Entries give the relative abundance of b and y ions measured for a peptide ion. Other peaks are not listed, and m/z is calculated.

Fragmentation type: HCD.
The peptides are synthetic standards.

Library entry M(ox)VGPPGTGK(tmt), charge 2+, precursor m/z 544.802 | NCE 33
247.111   0.23 "b2"
304.133   0.19 "b3"
344.713   0.08 "y5²⁺"
376.276   0.13 "y1"
393.240   1.00 "y6²⁺"
421.750   0.14 "y7²⁺"
433.297   0.15 "y2"
534.345   0.11 "y3"
591.366   0.08 "y4"
688.419   0.54 "y5"
785.472   0.31 "y6"
842.493   0.31 "y7"

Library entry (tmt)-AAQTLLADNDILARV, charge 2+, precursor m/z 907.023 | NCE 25
274.187   0.06 "y2"
301.207   0.31 "b1"
345.224   0.06 "y3"
372.244   0.22 "b2"
500.303   0.21 "b3"
571.393   0.88 "y5"
601.351   0.22 "b4"
686.420   0.06 "y6"
714.435   0.28 "b5"
800.462   1.00 "y7"
827.519   0.41 "b6"
848.483   0.51 "b14²⁺"
915.489   0.17 "y8"
986.527   0.36 "y9"
1013.583   0.90 "b8"
1099.611   0.21 "y10"
1212.695   0.10 "y11"
1242.653   0.58 "b10"
1313.742   0.20 "y12"
1355.737   0.11 "b11"
1441.801   0.09 "y13"
1512.838   0.15 "y14"

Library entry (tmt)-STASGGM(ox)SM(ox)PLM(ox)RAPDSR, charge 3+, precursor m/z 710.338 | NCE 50
175.119   0.19 "y1"
237.619   0.01 "y4²⁺"
262.151   1.00 "y2"
317.202   0.08 "b1"
351.188   0.01 "y6²⁺"
418.250   0.09 "b2"
474.231   0.07 "y4"
489.287   0.09 "b3"
545.268   0.07 "y5"
576.319   0.08 "b4"
633.341   0.06 "b5"
690.362   0.19 "b6"

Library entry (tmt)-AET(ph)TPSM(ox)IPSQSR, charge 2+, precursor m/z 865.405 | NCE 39
175.119   0.48 "y1"
262.151   0.08 "y2"
301.207   0.80 "b1"
390.210   0.14 "y3"
430.250   0.99 "b2"
461.227   0.11 "y8²⁺"
477.242   0.06 "y4"
574.294   1.00 "y5"
687.378   0.20 "y6"
712.312   0.05 "b4"
1018.499   0.18 "y9"
1119.546   0.09 "y10"

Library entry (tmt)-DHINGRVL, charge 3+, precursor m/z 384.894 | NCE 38
132.102   0.02 "y1"
231.170   0.04 "y2"
241.632   0.12 "b2²⁺"
345.197   1.00 "b1"
355.195   0.02 "b4²⁺"
383.706   0.01 "b5²⁺"
387.271   0.01 "y3"
444.293   0.15 "y4"
482.256   0.62 "b2"
558.336   0.54 "y5"
595.340   0.01 "b3"
671.420   0.07 "y6"

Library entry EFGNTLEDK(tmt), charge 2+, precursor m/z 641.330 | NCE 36
277.118   0.03 "b2"
376.276   0.67 "y1"
491.303   0.58 "y2"
576.809   0.02 "y8²⁺"
620.345   1.00 "y3"
733.429   0.57 "y4"
834.477   0.25 "y5"
948.520   0.03 "y6"
1005.541   0.19 "y7"

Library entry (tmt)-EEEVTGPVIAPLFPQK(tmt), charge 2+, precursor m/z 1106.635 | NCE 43
359.213   0.33 "b1"
376.276   0.48 "y1"
488.255   0.44 "b2"
504.334   0.11 "y2"
601.387   0.99 "y3"
617.298   1.00 "b3"
716.366   0.39 "b4"
748.456   0.19 "y4"
817.414   0.24 "b5"
861.540   0.01 "y5"
874.436   0.34 "b6"
958.592   0.12 "y6"
971.488   0.09 "b7"
1029.629   0.03 "y7"
1070.557   0.20 "b8"
1183.641   0.07 "b9"
1254.678   0.05 "b10"

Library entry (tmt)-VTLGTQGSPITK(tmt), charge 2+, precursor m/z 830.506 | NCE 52
329.239   1.00 "b1"
376.276   0.26 "y1"
430.286   0.57 "b2"
477.323   0.22 "y2"
543.370   0.15 "b3"
590.407   0.02 "y3"
600.392   0.17 "b4"
687.460   0.05 "y4"
701.440   0.05 "b5"
829.498   0.02 "b6"
886.520   0.02 "b7"